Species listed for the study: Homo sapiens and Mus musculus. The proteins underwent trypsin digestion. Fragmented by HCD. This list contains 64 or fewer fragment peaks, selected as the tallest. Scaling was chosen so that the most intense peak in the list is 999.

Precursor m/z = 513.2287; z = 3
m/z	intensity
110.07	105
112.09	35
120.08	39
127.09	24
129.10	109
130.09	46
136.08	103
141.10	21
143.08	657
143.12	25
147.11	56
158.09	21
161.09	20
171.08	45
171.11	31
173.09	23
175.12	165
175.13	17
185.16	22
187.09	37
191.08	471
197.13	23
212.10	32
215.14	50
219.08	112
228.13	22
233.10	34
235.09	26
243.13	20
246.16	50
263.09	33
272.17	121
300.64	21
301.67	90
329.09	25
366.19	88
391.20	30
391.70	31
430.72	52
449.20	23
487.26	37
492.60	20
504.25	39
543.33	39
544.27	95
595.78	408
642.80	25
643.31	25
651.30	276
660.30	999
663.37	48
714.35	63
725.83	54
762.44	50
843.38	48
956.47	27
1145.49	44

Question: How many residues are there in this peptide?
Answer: 13 residues long.

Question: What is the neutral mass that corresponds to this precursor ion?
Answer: Applying (m/z − 1.00728) × 3 yields 1536.664 Da.

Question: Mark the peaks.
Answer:
- y1, 175.12
- y5^2+, 301.67
- y6^2+, 366.19
- y7^2+, 430.72
- y8^2+, 487.26
- y9^2+, 544.27
- y10^2+, 595.78
- y11^2+, 660.30
- y12^2+, 725.83
- b2, 219.08
- y1-NH3, 158.09
- y6-NH3, 714.35
- y7-NH3, 843.38
- y8-NH3, 956.47
- y11-H2O^2+, 651.30
- b10-H2O, 1145.49
- a2, 191.08
- internal LE-CO, 215.14
- internal NL, 228.13
- internal LE, 243.13
- imm(R-NH3), 112.09

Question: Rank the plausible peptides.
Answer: SMECNLEEARAER - 99%

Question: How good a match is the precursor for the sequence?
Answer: That is an error of -1.2 ppm, since the calculated m/z is 513.2293.

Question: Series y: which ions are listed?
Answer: y1, y5, y6, y7, y8, y9, y10, y11 and y12.

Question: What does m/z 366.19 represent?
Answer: For m/z 366.19, the assignment is y6^2+: the last 6 residues (EARAER), charge 2+.